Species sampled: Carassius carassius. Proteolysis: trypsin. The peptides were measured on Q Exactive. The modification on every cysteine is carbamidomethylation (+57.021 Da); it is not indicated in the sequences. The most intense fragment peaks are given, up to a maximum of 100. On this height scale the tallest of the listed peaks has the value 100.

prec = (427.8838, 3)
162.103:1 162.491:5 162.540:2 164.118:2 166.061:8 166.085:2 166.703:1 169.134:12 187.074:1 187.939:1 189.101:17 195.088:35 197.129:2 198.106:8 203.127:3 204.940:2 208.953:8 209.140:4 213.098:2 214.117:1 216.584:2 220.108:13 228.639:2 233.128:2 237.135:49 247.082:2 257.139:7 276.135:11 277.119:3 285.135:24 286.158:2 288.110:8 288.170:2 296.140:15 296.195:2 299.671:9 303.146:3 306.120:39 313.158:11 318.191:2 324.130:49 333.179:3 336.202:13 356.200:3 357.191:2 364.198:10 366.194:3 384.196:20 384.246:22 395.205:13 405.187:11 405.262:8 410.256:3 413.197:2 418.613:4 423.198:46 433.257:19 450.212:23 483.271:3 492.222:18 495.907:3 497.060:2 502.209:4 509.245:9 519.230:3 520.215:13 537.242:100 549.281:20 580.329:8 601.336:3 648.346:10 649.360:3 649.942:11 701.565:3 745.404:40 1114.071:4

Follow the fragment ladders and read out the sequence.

Converting the precursor at m/z 427.8838 (3+) to neutral mass gives 1280.630 Da.

y series, reading in from the C-terminus, initial value water plus a proton (19.018):
y1 166.085: +147.067 = F
y2 313.158: +147.073 = F
y3 450.212: +137.054 = H
y4 549.281: +99.069 = V
y5 648.346: +99.065 = V
y6 745.404: +97.058 = P
The whole peptide (MH+) lies 536.23 above the last y ion, matching an unread stretch

The b-ion series, read from the N-terminus, with a start of 1.007 (one proton):
b2 195.088: +194.081 = a gap that fits G + H (order open)
b3 324.130: +129.042 = E
b4 423.198: +99.068 = V
b5 537.242: +114.044 = N

Putting the steps together: {194.081}EVNPVVHFF. This is not a full sequence.

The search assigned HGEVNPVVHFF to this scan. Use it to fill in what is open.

194.081: HG, 194.080 by calculation
Calculated mass 1280.630 Da; observed 1280.630 Da.

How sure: 99%
Labelled peaks:
537.242  b5
237.135  int VH
324.130  b3
423.198  b4
745.404  y6
306.120  b3-H2O
195.088  b2
285.135  int HF
450.212  y3
549.281  y4
433.257  int PVVH
296.140  a3
520.215  b5-NH3
336.202  int VVH
395.205  a4
169.134  int PV-CO
313.158  y2
405.187  b4-H2O
648.346  y5
509.245  a5
257.139  int HF-CO
209.140  int VH-CO
519.230  b5-H2O
483.271  int VVHF
166.085  y1
197.129  int PV
296.195  int PVV
214.117  int VN